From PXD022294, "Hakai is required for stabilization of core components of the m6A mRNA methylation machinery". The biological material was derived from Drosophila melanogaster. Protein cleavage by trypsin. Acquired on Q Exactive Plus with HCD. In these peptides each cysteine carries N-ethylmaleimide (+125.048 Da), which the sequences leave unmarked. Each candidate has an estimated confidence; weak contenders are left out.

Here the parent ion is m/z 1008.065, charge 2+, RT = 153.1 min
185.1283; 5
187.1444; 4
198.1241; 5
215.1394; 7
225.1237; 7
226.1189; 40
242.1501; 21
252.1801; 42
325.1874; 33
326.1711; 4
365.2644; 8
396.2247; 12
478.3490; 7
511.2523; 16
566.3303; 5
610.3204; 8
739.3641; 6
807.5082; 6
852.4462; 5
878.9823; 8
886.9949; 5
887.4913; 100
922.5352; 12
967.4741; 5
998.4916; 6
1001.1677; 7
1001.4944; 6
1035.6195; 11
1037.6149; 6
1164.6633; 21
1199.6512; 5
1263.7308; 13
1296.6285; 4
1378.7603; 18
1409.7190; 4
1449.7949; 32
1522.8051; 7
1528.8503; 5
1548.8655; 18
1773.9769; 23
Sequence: LQPQVADVEIDLTDLLPK[+8.0142] [0.99]
PTMs: a heavy SILAC label on K18 | Molecular formula: C84[13C]6H151N19[15N]2O30 | Theoretical neutral mass: 2014.1078 Da | Cleavages seen: 12 of 17 | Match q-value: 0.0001 | Observed mass: 2014.115 Da
Identified fragments:
185.1283; 5 <unassigned>
187.1444; 4 <int. LT-CO>
198.1241; 5 <int. QP-CO>
215.1394; 7 <int. LT>
225.1237; 7 <b2-NH3>
226.1189; 40 <int. QP>
242.1501; 21 <b2>
252.1801; 42 <y2>
325.1874; 33 <int. PQV>
326.1711; 4 <unassigned>
365.2644; 8 <y3>
396.2247; 12 <int. PQVA>
478.3490; 7 <y4>
511.2523; 16 <int. PQVAD>
566.3303; 5 <b5>
610.3204; 8 <int. PQVADV>
739.3641; 6 <unassigned>
807.5082; 6 <y7>
852.4462; 5 <unassigned>
878.9823; 8 <y16-NH3 2+>
886.9949; 5 <unassigned>
887.4913; 100 <y16 2+>
922.5352; 12 <y8>
967.4741; 5 <unassigned>
998.4916; 6 <unassigned>
1001.1677; 7 <unassigned>
1001.4944; 6 <unassigned>
1035.6195; 11 <y9>
1037.6149; 6 <unassigned>
1164.6633; 21 <y10>
1199.6512; 5 <unassigned>
1263.7308; 13 <y11>
1296.6285; 4 <unassigned>
1378.7603; 18 <y12>
1409.7190; 4 <unassigned>
1449.7949; 32 <y13>
1522.8051; 7 <unassigned>
1528.8503; 5 <unassigned>
1548.8655; 18 <y14>
1773.9769; 23 <y16>